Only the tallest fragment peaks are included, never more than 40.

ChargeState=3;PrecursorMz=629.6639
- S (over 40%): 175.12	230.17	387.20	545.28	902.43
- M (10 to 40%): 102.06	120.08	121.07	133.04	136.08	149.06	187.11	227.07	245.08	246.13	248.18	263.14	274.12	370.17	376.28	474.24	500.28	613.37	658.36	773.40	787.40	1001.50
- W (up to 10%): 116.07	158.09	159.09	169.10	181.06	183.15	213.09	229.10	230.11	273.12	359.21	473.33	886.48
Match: (+229.16)-EDALEDVIC(+57.02)IIPDR
Confidence: 0.99
Modifications: a TMT 6/10/11-plex tag on the N-terminus and carbamidomethylation on C9
Molecular formula: C78[13C]4H136N19[15N]O28S
Theoretical neutral mass: 1885.9658 Da
Share of listed intensity explained: 79%
Backbone bonds with an ion: 12 of 13
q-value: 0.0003
Observed mass: 1885.970 Da
Order not fixed by the main ion series: P12-D13
Peaks accounted for: 102.06 (E immonium); 133.04 (C(cam) immonium); 158.09 (y1-NH3+); 175.12 (y1+); 213.09 (internal PD); 227.07 (internal ED-H2O); 230.17 (whole tag); 245.08 (internal ED); 246.13 (internal IC(+57.02)-CO); 273.12 (y2-NH3+); 274.12 (internal IC(+57.02)); 359.21 (b1+); 370.17 (y3-NH3+); 387.20 (y3+); 474.24 (b2+); 500.28 (y4+); 545.28 (b3+); 613.37 (y5+); 658.36 (b4+); 773.40 (y6+); 787.40 (b5+); 886.48 (y7+); 902.43 (b6+); 1001.50 (b7+)

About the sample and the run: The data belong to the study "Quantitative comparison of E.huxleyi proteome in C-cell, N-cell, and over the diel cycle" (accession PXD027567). The origin of the sample is Emiliania huxleyi. Digestion protease: trypsin. Instrument used: Q Exactive HF. Fragmentation used: HCD.